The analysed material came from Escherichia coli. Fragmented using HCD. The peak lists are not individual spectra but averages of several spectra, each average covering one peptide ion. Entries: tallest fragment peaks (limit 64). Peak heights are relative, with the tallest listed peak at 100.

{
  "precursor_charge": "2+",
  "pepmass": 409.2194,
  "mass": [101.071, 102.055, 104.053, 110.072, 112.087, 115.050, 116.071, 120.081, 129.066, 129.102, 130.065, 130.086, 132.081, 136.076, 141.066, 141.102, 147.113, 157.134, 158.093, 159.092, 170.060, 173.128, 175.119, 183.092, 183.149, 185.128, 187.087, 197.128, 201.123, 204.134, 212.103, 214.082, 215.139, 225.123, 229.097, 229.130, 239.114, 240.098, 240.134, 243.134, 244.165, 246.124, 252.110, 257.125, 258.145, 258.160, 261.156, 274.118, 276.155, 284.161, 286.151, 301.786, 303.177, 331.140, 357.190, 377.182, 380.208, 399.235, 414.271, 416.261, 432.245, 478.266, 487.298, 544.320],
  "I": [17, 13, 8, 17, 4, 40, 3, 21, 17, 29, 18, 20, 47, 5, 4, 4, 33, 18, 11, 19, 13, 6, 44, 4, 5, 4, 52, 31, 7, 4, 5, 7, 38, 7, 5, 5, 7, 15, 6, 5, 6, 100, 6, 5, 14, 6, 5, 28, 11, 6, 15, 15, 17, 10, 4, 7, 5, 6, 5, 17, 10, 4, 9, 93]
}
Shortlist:
#1 SWGAIGAR, almost certain
Calculated mass: 816.4242 Da | Order not fixed by the main ion series: S1-W2, G6-A7
Matched peaks: Imm-R-NH3 (112.087), y1-NH3 (158.093), Imm-W (159.092), y1 (175.119), y2-NH3 (229.130), a2 (246.124), b2 (274.118), y3-NH3 (286.151), y3 (303.177), b3 (331.140), y7-NH3++ (357.190), y4-NH3 (399.235), y4 (416.261), y5 (487.298), y6 (544.320)